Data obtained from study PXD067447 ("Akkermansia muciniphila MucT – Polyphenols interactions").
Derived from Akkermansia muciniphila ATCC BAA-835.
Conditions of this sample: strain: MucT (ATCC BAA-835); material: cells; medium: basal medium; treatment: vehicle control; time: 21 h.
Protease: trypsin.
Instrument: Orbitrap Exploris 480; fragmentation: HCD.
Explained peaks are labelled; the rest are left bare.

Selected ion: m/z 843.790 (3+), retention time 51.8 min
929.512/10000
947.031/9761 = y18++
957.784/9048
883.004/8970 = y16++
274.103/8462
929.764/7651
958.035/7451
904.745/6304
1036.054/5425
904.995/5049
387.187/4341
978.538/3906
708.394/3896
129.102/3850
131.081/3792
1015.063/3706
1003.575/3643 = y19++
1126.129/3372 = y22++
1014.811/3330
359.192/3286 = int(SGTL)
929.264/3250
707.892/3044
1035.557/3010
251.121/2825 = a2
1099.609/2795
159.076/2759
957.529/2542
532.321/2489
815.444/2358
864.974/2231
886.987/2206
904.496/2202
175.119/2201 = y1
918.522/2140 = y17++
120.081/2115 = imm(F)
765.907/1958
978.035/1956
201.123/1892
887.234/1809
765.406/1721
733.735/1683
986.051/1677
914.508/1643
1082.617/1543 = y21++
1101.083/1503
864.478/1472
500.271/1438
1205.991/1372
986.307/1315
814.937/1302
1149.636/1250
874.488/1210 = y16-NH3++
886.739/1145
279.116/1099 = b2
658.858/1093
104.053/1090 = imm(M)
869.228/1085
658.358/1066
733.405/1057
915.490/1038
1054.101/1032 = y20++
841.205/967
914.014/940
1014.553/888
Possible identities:
1. MFSGTLGAPPTVAILDNLSRELAR	0.90
Elemental formula: C111H185N31O34S
Calculated monoisotopic mass: 2528.3421 Da
Intensity explained: 23%
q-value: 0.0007
From protein: Tetratricopeptide repeat protein (Amuc_0965, B2UQR2)
Organism: Akkermansia muciniphila
Order taken from the database: M1-F2, P9-A23